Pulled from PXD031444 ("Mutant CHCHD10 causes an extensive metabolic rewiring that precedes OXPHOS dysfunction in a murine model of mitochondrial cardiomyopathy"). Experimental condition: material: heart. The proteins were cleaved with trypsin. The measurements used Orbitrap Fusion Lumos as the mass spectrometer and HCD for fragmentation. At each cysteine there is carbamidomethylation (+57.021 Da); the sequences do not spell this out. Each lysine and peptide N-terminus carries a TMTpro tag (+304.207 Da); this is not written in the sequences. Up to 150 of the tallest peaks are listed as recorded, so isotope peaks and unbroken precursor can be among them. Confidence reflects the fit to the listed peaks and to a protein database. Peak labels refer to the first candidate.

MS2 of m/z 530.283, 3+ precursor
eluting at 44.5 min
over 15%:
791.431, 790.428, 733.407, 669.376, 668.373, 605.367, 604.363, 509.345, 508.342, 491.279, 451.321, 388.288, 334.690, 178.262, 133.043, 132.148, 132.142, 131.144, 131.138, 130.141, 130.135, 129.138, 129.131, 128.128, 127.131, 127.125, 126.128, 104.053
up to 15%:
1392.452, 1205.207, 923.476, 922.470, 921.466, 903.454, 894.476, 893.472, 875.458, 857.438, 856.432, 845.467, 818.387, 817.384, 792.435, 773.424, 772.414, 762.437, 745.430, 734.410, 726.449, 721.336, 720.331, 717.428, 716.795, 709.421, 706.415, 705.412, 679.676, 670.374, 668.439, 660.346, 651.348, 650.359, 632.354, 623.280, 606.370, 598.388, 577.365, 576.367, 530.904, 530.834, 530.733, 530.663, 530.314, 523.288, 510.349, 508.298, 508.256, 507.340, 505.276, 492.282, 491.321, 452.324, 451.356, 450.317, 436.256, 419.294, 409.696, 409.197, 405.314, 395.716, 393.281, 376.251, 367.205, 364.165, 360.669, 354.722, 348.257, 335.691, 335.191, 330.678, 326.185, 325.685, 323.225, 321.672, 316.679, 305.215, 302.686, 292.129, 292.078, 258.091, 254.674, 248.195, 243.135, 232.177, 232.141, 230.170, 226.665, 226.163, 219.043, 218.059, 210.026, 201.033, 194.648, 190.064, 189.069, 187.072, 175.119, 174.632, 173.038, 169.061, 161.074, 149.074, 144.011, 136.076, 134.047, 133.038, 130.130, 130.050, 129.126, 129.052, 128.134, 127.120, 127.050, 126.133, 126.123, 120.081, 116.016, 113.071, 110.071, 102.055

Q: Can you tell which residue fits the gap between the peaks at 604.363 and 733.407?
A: The gap is 129.044, which matches glutamate (E), residue mass 129.043.

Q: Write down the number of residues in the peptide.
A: It has 9 residues.

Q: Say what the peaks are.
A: 451.321 is y1+ +K, 226.163 is y1++, 508.342 is y2+ +G, 254.674 is y2++, 668.373 is y3+ +C, 334.690 is y3++, 856.432 is y5+ +GM, 376.251 is b1+ +A, 491.279 is b2+ +D, 604.363 is b3+ +L, 733.407 is b4+ +E, 790.428 is b5+ +G, 921.466 is b6+ +M, 491.321 is y2-NH3+, 650.359 is y3-H2O+, 651.348 is y3-NH3+, 772.414 is b5-H2O+, 903.454 is b6-H2O+, 348.257 is a1+, 576.367 is a3+, 705.412 is a4+, 762.437 is a5+, 893.472 is a6+, 161.074 is int(GM-CO), 169.061 is int(EG-H2O), 187.072 is int(EG), 189.069 is int(GM), 190.064 is int(CG-CO), 218.059 is int(CG), 243.135 is int(LE), 292.078 is int(MC), 102.055 is Imm-E, 104.053 is Imm-M, 133.043 is Imm-C(cam), 305.215 is whole tag, 126.123 is tag reporter, 126.128 is tag reporter, 126.133 is tag reporter, 127.120 is tag reporter, 127.125 is tag reporter, 127.131 is tag reporter, 128.128 is tag reporter, 128.134 is tag reporter, 129.126 is tag reporter, 129.131 is tag reporter, 129.138 is tag reporter, 130.130 is tag reporter, 130.135 is tag reporter, 130.141 is tag reporter, 131.138 is tag reporter, 131.144 is tag reporter, 132.142 is tag reporter, 132.148 is tag reporter, 134.047 is Imm-C(cam) isotope, 226.665 is y1++ isotope, 335.191 is y3++ isotope, 335.691 is y3++ 2nd isotope, 452.324 is y1+ isotope, 492.282 is b2+ isotope, 509.345 is y2+ isotope, 510.349 is y2+ 2nd isotope, 577.365 is a3+ isotope, 605.367 is b3+ isotope, 606.370 is b3+ 2nd isotope, 669.376 is y3+ isotope, 670.374 is y3+ 2nd isotope, 706.415 is a4+ isotope, 734.410 is b4+ isotope, 791.431 is b5+ isotope, 792.435 is b5+ 2nd isotope, 857.438 is y5+ isotope, 894.476 is a6+ isotope, 922.470 is b6+ isotope, 923.476 is b6+ 2nd isotope

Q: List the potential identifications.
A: ADLEGMCGK
Confidence in the match: 99%

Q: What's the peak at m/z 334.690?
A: Peak at m/z 334.690, assigned y3++: the last 3 residues (CGK), charge 2+.

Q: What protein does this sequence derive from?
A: Xanthine dehydrogenase/oxidase (Xdh, Q00519), residues 532 to 540.

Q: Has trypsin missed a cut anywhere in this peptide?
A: Count: 0.